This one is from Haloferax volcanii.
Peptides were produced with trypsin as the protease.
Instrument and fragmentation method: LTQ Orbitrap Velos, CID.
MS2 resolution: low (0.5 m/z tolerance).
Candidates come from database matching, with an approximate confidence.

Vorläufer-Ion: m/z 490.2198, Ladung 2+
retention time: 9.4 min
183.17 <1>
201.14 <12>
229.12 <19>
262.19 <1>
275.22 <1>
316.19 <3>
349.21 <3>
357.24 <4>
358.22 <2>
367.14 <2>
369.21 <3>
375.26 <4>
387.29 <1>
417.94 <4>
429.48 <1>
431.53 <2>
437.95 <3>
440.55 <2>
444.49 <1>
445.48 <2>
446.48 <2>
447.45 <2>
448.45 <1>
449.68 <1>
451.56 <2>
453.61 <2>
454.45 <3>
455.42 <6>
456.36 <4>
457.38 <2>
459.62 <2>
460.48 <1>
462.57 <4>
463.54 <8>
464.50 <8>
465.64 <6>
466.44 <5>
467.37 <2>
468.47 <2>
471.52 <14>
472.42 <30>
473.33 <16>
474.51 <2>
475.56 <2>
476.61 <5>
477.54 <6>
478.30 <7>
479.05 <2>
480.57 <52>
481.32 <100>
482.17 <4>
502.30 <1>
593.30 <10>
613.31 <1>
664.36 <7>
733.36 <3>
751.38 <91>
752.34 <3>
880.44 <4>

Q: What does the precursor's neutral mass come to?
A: 978.425 Da. Working: subtract the proton mass 1.00728 from the m/z, then multiply by 2.

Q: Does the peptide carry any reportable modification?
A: None to report.

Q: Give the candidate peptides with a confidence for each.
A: VESADESSR
Estimated probability: 99%

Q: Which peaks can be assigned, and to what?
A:
| m/z | ion |
|---|---|
| 201.14 | a(2) |
| 229.12 | b(2) |
| 262.19 | y(2) |
| 316.19 | b(3) |
| 349.21 | y(3) |
| 369.21 | b(4)-H2O |
| 478.30 | y(4) |
| 481.32 | parent-H2O²⁺ |
| 502.30 | b(5) |
| 593.30 | y(5) |
| 664.36 | y(6) |
| 733.36 | y(7)-H2O |
| 751.38 | y(7) |
| 752.34 | y(7) M+1 |
| 880.44 | y(8) |